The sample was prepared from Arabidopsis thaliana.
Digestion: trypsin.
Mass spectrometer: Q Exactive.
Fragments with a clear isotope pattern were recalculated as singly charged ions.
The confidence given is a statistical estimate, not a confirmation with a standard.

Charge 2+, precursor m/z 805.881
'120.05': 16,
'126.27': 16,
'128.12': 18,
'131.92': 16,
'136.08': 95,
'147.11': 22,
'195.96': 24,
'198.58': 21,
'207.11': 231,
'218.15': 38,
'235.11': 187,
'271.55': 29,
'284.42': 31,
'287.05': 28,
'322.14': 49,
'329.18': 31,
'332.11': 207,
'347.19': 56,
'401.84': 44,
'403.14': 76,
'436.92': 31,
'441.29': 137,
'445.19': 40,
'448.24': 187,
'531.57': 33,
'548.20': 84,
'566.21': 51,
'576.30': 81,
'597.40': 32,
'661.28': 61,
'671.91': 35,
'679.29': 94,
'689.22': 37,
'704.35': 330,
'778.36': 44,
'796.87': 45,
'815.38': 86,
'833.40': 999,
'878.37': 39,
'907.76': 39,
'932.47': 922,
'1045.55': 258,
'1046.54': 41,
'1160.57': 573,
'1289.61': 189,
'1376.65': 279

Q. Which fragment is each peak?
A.
* 147.11 = y1
* 218.15 = y2
* 347.19 = y3
* 448.24 = y4
* 576.30 = y5
* 704.35 = y6
* 833.40 = y7
* 932.47 = y8
* 1045.55 = y9
* 1160.57 = y10
* 1289.61 = y11
* 1376.65 = y12
* 235.11 = b2
* 322.14 = b3
* 566.21 = b5
* 679.29 = b6
* 778.36 = b7
* 329.18 = y3-H2O
* 815.38 = y7-H2O
* 548.20 = b5-H2O
* 661.28 = b6-H2O
* 207.11 = a2
* 796.87 = precursor-H2O++
* 332.11 = internal SED
* 403.14 = internal ASED
* 445.19 = internal SEDL
* 136.08 = Y immonium

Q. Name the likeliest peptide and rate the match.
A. YASEDLVEQQTEAK
Probability: 0.99
Runners-up: -